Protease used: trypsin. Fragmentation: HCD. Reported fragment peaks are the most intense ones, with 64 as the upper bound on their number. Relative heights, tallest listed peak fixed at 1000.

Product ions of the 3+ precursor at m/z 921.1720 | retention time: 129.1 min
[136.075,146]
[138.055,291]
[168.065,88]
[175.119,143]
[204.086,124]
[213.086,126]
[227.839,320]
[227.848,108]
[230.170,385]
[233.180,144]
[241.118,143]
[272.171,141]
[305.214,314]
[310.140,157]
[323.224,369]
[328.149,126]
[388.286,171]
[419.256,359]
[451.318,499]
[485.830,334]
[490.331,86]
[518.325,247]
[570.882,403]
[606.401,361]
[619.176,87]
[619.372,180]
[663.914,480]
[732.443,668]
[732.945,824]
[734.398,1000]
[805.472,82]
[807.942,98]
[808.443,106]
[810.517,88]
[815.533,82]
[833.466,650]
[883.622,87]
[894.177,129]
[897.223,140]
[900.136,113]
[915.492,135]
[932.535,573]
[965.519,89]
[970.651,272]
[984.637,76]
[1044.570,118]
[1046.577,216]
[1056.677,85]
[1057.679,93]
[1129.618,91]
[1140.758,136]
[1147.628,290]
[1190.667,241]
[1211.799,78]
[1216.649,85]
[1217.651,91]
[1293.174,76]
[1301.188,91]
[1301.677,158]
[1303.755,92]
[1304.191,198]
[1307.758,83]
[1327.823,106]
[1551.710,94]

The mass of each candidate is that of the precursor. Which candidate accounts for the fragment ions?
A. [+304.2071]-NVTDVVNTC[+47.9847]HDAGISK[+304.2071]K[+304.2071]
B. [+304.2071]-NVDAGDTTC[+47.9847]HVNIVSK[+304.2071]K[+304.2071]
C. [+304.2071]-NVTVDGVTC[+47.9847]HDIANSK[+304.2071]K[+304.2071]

A.

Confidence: high
Labelled peaks: [(451.318, "y1"), (883.622, "y2"), (970.651, "y3"), (485.830, "y3 2+"), (1140.758, "y5"), (570.882, "y5 2+"), (1211.799, "y6"), (606.401, "y6 2+"), (663.914, "y7 2+"), (732.443, "y8 2+"), (807.942, "y9 2+"), (915.492, "y11 2+"), (419.256, "b1"), (518.325, "b2"), (619.372, "b3"), (734.398, "b4"), (833.466, "b5"), (932.535, "b6"), (1046.577, "b7"), (1147.628, "b8"), (1129.618, "b8-H2O"), (490.331, "a2"), (805.472, "a5"), (305.214, "cleaved tag"), (732.945, "y8 2+ isotope"), (808.443, "y9 2+ isotope")]